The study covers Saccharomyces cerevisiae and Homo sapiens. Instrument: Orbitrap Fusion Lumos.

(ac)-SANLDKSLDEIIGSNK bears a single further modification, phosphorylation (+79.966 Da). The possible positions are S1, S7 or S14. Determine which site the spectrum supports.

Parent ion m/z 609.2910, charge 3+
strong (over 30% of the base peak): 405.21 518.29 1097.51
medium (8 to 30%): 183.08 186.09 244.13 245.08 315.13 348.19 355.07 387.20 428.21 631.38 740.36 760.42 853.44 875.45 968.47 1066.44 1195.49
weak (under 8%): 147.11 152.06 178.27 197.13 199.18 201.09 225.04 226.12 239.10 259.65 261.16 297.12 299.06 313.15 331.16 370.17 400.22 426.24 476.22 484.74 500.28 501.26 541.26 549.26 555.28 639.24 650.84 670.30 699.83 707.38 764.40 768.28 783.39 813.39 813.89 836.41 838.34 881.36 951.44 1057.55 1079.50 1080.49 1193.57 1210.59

S7 is the site: (ac)-SANLDKS(ph)LDEIIGSNK. Take b3 at 315.13, b4 at 428.21 and y12²⁺ at 699.83: this evidence fits S7 and not S1. Supporting ion data: y4 at 405.21, y5 at 518.29 and y6 at 631.38. Fit: S7, not S14.

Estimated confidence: almost certain, 99%
Ion assignments:
| m/z | ion |
|---|---|
| 147.11 | y1 |
| 261.16 | y2 |
| 348.19 | y3 |
| 405.21 | y4 |
| 518.29 | y5 |
| 259.65 | y5²⁺ |
| 631.38 | y6 |
| 760.42 | y7 |
| 875.45 | y8 |
| 699.83 | y12²⁺ |
| 813.39 | y14²⁺ |
| 201.09 | b2 |
| 315.13 | b3 |
| 428.21 | b4 |
| 838.34 | b7 |
| 1066.44 | b9 |
| 1195.49 | b10 |
| 244.13 | y2-NH3 |
| 331.16 | y3-NH3 |
| 387.20 | y4-H2O |
| 500.28 | y5-H2O |
| 501.26 | y5-NH3 |
| 1057.55 | y10-H3PO4 |
| 650.84 | y12-H3PO4²⁺ |
| 707.38 | y13-H3PO4²⁺ |
| 764.40 | y14-H3PO4²⁺ |
| 183.08 | b2-H2O |
| 297.12 | b3-H2O |
| 740.36 | b7-H3PO4 |
| 853.44 | b8-H3PO4 |
| 968.47 | b9-H3PO4 |
| 484.74 | b9-H3PO4²⁺ |
| 1097.51 | b10-H3PO4 |
| 549.26 | b10-H3PO4²⁺ |
| 1210.59 | b11-H3PO4 |
| 400.22 | a4 |
| 186.09 | internal-AN |
| 245.08 | internal-DE |
| 813.89 | y14²⁺+i |